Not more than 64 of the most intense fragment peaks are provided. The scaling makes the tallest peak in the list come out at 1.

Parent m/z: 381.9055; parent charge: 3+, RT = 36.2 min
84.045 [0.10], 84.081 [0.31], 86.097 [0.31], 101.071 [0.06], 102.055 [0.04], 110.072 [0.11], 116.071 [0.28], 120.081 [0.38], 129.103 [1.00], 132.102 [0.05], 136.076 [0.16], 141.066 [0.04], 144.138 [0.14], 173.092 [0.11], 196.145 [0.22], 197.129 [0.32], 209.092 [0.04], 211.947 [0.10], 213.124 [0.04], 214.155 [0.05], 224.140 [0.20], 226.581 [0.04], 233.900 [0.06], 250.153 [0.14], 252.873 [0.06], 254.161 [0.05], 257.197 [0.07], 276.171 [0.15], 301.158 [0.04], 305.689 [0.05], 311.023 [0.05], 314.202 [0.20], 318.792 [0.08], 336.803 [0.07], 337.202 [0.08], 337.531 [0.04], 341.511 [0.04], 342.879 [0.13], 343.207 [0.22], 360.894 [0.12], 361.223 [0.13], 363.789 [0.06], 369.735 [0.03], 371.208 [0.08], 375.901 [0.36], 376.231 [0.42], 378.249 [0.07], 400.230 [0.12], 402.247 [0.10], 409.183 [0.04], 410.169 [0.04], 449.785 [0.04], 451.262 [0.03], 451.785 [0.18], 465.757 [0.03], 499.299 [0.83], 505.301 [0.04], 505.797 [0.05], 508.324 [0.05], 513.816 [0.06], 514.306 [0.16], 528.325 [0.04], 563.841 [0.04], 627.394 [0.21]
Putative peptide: QLFKKPRQV 0.99
PTMs: none
Molecular formula: C53H90N16O12
Mass error: +2.0 ppm
Cleavages seen: 8 of 8
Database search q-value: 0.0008
Residues the ladder does not order: none
Peak labels: immonium Q-NH3 (84.045) | immonium K-NH3 (84.081) | immonium L/I (86.097) | a1 (101.071) | immonium F (120.081) | a2 (214.155) | b2-H2O (224.140) | y4²⁺ (250.153) | internal PR (254.161) | internal KK (257.197) | internal FK (276.171) | y5-NH3²⁺ (305.689) | y5²⁺ (314.202) | a3 (361.223) | y6-NH3²⁺ (369.735) | b3-H2O (371.208) | precursor-H2O³⁺ (375.901) | precursor-NH3³⁺ (376.231) | y6²⁺ (378.249) | y3 (402.247) | b7²⁺ (449.785) | y7²⁺ (451.785) | y4 (499.299) | b8-NH3²⁺ (505.301) | y8²⁺ (508.324) | b8²⁺ (513.816) | y5 (627.394)

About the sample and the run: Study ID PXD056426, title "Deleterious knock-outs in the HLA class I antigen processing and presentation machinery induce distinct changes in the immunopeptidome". Sample species: Homo sapiens. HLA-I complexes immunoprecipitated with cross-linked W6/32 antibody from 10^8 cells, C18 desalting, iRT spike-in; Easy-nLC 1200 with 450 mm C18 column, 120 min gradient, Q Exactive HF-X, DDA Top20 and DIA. Sample details: strain: HAP1; material: cultured cells; extract: HLA class I immunopeptides (W6/32 immunoprecipitation). Protease treatment was omitted before the peptides were measured. Method used for fragmentation: HCD.